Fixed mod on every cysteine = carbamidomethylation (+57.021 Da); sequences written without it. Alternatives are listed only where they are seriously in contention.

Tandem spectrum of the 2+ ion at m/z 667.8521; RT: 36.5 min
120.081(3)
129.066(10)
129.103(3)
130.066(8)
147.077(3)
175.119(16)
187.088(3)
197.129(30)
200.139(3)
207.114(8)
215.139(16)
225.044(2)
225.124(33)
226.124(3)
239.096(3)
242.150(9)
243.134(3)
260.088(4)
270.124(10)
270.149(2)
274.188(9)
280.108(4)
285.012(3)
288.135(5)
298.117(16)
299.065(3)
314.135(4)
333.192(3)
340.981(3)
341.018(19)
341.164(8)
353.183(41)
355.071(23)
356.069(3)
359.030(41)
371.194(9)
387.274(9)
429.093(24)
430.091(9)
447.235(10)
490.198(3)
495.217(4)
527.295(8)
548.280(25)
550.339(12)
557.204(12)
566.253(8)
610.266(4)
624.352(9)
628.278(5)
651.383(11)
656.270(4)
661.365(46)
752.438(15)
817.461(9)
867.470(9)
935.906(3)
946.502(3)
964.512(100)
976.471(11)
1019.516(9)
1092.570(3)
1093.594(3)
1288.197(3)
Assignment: ELQPDTTYIVR
Match confidence: confident, 99%
Modifications: none; Calculated mass: 1333.6878 Da; Share of listed intensity explained: 42%; Order taken from the database: E1-L2
Identified fragments: y1 at 175.119, a2 at 215.139, b2-H2O at 225.124, int. LQ at 242.150, b2 at 243.134, y2 at 274.188, int. PDT at 314.135, b3-H2O at 353.183, b3 at 371.194, y3 at 387.274, y4 at 550.339, b5-NH3 at 566.253, y5 at 651.383, y6 at 752.438, y7 at 867.470, y8-H2O at 946.502, y8 at 964.512, y9 at 1092.570

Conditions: organism=Homo sapiens. Peptide fragmentation: HCD.